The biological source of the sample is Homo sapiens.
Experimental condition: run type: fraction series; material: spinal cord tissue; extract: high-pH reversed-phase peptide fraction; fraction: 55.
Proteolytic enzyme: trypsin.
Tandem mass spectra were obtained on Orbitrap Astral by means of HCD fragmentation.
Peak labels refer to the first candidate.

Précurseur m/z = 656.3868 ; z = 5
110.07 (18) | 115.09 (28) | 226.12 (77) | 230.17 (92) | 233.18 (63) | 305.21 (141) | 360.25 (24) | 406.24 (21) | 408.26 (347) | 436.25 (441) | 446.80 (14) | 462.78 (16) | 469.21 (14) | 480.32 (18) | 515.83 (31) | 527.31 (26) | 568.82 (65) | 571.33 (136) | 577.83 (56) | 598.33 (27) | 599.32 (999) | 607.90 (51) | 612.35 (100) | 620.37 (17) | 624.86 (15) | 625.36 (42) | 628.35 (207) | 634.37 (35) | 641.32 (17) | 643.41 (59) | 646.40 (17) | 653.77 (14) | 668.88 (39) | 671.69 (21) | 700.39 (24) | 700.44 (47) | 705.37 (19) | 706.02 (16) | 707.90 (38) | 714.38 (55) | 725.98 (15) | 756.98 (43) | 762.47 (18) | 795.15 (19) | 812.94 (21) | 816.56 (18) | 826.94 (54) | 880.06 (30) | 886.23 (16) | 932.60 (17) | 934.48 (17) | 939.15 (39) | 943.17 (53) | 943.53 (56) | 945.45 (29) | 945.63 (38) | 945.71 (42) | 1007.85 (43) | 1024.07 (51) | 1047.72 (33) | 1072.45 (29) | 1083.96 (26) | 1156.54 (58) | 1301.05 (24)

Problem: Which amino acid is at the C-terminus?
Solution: K (lysine).

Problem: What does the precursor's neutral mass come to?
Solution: (m/z − 1.00728) × 5 = 3276.898 Da.

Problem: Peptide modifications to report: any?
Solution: Yes, namely a TMTpro tag on the N-terminus, carbamidomethylation on C10 and a TMTpro tag on K25.

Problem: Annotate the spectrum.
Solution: y6++ at 480.32 | y7++ at 515.83 | y9++ at 607.90 | y10++ at 643.41 | y11++ at 700.44 | y12++ at 756.98 | b5++ at 406.24 | b6++ at 462.78 | b7++ at 527.31 | b8++ at 577.83 | b9++ at 634.37 | b10++ at 714.38 | b12++ at 826.94 | b8-H2O++ at 568.82 | b9-H2O++ at 625.36 | b10-H2O++ at 705.37 | imm(H) at 110.07 | cleaved tag at 305.21

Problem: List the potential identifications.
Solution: (tmtpro)-IAANHLETLC(cam)PQIINAALALAARPK(tmtpro)
How sure: confident, 99%
Not ruled out: none close

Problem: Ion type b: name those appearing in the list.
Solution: b5, b6, b7, b8, b9, b10 and b12.